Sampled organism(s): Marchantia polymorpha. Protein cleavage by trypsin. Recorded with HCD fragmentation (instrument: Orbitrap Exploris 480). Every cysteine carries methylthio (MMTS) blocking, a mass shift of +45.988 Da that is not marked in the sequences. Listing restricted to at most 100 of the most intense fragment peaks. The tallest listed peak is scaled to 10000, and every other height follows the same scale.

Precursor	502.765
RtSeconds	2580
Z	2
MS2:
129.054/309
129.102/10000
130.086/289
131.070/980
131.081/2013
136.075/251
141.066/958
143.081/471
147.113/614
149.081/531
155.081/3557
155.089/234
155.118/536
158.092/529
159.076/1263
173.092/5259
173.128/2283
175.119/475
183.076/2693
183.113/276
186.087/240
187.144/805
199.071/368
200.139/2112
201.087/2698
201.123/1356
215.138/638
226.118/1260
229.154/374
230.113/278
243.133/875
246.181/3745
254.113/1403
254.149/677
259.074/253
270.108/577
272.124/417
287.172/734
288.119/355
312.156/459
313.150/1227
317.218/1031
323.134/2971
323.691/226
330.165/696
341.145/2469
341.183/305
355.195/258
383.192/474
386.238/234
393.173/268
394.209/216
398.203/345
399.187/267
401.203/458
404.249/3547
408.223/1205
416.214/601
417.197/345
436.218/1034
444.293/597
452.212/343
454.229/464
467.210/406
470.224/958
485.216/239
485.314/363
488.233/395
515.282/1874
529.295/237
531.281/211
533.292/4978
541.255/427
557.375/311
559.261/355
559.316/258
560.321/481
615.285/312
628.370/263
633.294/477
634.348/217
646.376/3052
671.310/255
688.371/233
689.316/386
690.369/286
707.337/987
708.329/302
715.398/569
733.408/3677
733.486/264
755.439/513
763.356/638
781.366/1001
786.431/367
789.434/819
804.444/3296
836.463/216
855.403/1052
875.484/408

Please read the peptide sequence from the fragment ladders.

Precursor at m/z 502.765 and 2+, hence neutral mass 1003.515 Da.

Series: y; read from: C-terminus; start: water plus a proton (19.018):
y2 246.181: +227.163 = a gap (could be K + V, in either order)
y3 317.218: +71.037 = A
y4 404.249: +87.031 = S
y5 533.292: +129.043 = E
y6 646.376: +113.084 = L/I
y7 733.408: +87.032 = S
y8 804.444: +71.036 = A
y9 875.484: +71.040 = A
Subtract the last y ion from the whole peptide (MH+): 129.04 = E

b ladder from the N-terminus, baseline proton = 1.007:
b2 201.087: +200.080 = a gap (could be A + E, in either order)
b3 272.124: +71.037 = A

Result: EAASLESA[227.163 Da], incomplete where a mass is shown. L = Leu or Ile.

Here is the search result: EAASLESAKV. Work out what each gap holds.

- KV: calculated 227.163, observed 227.163
Total: 1003.519 Da calculated, 1003.515 Da from the precursor.

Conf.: 99%
Ions assigned: 131.08 internal AS-CO, 141.07 internal AS-H2O, 143.08 internal AA, 159.08 internal AS, 173.09 a2, 173.13 internal SL-CO, 183.08 b2-H2O, 183.11 internal SL-H2O, 200.14 internal AK, 201.09 b2, 201.12 internal SL, 215.14 internal LE-CO, 229.15 y2-NH3, 230.11 internal AAS, 243.13 internal LE, 246.18 y2, 254.11 b3-H2O, 270.11 internal ESA-H2O, 272.12 b3, 287.17 internal SAK, 288.12 internal ESA, 312.16 internal SLE-H2O, 317.22 y3, 323.69 y6^2+, 330.17 internal SLE, 341.15 b4-H2O, 386.24 y4-H2O, 394.21 y8-NH3^2+, 401.20 internal ASLE, 404.25 y4, 416.21 internal ESAK, 417.20 internal SLES, 454.23 b5-H2O, 515.28 y5-H2O, 533.29 y5, 628.37 y6-H2O, 646.38 y6, 715.40 y7-H2O, 733.41 y7, 786.43 y8-H2O, 804.44 y8, 875.48 y9